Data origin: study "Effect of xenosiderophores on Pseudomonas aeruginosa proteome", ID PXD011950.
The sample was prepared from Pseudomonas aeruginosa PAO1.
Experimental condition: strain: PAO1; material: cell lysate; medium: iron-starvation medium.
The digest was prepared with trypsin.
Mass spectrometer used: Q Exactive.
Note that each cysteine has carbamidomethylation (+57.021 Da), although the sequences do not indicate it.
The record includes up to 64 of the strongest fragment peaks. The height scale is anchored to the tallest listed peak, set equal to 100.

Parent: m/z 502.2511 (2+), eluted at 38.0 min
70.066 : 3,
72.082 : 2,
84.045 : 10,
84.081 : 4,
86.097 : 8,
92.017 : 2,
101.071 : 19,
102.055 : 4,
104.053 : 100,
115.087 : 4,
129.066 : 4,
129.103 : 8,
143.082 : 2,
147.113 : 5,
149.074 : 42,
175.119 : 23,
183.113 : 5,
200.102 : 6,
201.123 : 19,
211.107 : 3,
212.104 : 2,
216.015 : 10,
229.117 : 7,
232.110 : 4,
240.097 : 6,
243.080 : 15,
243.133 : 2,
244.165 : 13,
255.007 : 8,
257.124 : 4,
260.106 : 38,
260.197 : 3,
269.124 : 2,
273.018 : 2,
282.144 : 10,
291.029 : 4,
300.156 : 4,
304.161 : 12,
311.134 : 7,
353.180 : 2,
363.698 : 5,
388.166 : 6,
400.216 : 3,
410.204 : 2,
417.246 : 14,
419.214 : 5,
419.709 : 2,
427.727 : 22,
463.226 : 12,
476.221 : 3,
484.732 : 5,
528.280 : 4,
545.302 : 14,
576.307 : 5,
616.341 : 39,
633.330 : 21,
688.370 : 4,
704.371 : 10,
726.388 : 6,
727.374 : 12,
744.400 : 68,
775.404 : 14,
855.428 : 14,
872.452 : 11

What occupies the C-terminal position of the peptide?
R = arginine.

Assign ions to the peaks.
175.12 -> y1; 304.16 -> y2; 417.25 -> y3; 545.30 -> y4; 616.34 -> y5; 744.40 -> y6; 872.45 -> y7; 260.11 -> b2; 388.17 -> b3; 400.22 -> y3-NH3; 528.28 -> y4-NH3; 726.39 -> y6-H2O; 727.37 -> y6-NH3; 363.70 -> y6-H2O²⁺; 855.43 -> y7-NH3; 427.73 -> y7-H2O²⁺; 243.08 -> b2-NH3; 232.11 -> a2; 200.10 -> int. QA; 243.13 -> int. LE; 257.12 -> int. QQ; 84.05 -> immonium E-H2O; 86.10 -> immonium L/I; 101.07 -> immonium Q; 102.06 -> immonium E; 104.05 -> immonium M

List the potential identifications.
MQQAQLER, probability 99%
Further peaks fit a co-eluting peptide: EVAAGLSNSR (2+), giving 229.12 -> b2; 300.16 -> b3; 463.23 -> y4; 576.31 -> y5; 633.33 -> y6; 704.37 -> y7; 775.40 -> y8